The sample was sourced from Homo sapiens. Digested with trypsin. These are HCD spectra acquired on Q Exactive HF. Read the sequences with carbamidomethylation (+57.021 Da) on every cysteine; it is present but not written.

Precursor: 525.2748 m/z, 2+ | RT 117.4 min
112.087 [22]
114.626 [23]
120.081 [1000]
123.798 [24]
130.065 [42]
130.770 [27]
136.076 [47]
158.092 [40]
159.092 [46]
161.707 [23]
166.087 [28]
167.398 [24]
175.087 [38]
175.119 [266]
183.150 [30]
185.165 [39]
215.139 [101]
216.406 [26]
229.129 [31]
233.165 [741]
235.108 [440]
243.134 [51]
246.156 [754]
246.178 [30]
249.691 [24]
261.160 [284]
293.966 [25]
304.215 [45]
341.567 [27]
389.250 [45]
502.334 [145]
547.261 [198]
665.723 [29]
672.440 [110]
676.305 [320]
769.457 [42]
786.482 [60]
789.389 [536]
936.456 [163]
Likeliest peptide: LFLEWDAR
Chance of being right: 0.99
Other candidates: none found
PTMs: none
Formula: C50H72N12O13
Calculated monoisotopic mass: 1048.5342 Da
Mass error: +0.8 ppm
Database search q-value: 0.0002
Source protein: NADH dehydrogenase [ubiquinone] 1 alpha subcomplex subunit 9, mitochondrial (NDUFA9, Q16795)
Taxon: Homo sapiens
Neutral mass: 1048.535 Da
Marked peaks:
imm(R-NH3) 112.087
imm(F) 120.081
y1-NH3 158.092
imm(W) 159.092
y1 175.119
int(LE-CO) 215.139
y2-NH3 229.129
a2 233.165
int(LE) 243.134
y2 246.156
b2 261.160
y4 547.261
y5 676.305
y6 789.389
y7 936.456